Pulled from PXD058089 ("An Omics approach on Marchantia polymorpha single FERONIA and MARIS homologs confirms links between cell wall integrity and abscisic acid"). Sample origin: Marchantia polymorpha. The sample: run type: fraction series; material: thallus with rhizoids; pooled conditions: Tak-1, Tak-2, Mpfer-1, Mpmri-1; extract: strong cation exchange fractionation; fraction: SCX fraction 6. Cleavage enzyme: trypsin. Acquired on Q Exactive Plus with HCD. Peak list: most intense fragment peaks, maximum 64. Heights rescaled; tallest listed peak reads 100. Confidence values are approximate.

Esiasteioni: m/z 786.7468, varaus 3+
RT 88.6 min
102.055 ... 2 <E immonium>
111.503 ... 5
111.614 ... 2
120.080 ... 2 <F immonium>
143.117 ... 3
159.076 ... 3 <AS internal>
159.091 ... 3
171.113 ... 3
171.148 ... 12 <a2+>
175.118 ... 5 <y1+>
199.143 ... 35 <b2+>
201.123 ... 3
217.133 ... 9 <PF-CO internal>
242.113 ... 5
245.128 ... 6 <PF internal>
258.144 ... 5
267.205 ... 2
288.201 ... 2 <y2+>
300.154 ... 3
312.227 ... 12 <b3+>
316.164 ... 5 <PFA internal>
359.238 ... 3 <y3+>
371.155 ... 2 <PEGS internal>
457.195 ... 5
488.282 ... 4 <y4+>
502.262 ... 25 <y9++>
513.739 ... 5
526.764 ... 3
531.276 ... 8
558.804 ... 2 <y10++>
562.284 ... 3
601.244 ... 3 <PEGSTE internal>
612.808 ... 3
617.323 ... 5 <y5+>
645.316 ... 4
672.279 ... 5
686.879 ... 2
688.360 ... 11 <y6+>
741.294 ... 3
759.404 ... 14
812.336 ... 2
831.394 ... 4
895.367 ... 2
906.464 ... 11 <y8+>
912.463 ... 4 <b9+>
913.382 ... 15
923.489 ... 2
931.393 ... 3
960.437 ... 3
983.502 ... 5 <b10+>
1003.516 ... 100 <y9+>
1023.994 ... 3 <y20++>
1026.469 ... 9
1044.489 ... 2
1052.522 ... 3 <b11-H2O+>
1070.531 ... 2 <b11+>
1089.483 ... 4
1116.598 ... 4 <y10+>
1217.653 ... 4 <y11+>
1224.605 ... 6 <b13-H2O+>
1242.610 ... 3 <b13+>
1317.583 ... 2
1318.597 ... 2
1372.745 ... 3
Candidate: VVLPEGSTEASATLPFAAEEALR (0.99)
Modifications: none
Chemical formula: C104H168N26O36
Matched intensity: 67%
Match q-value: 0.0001
Neutral mass: 2357.219 Da
Order not shown by the fragments: P4-E9, F16-A17